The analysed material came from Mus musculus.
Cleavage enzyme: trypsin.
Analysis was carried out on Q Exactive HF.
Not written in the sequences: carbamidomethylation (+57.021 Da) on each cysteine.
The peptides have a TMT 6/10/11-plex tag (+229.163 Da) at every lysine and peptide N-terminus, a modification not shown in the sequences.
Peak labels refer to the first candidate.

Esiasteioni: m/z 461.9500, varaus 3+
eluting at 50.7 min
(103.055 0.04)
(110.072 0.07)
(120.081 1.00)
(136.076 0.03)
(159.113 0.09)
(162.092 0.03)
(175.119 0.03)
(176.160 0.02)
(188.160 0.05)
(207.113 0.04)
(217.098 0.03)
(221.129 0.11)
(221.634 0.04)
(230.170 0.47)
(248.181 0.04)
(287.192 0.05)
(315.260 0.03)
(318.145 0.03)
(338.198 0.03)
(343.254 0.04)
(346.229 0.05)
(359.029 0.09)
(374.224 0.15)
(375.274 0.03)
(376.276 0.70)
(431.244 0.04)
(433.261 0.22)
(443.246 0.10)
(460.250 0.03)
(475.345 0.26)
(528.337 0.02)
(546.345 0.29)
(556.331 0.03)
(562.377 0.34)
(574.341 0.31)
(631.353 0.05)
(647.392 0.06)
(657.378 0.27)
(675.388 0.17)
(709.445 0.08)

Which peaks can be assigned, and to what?
120.081	Imm-F
230.170	tag ion
287.192	b1+
346.229	a2+
374.224	b2+
376.276	y1+
433.261	a3+
443.246	b3-H2O+
475.345	y2+
546.345	a4+
556.331	b4-H2O+
562.377	y3+
574.341	b4+
647.392	a5+
657.378	b5-H2O+
675.388	b5+
709.445	y4+

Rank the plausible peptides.
1. GSSITFSVK, high

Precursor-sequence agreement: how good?
Since the calculated m/z is 461.9464, the error works out to +7.7 ppm.

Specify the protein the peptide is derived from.
Obscurin (Obscn, A2AAJ9), residues 6334 to 6342.

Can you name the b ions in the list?
b1, b2, b4 and b5.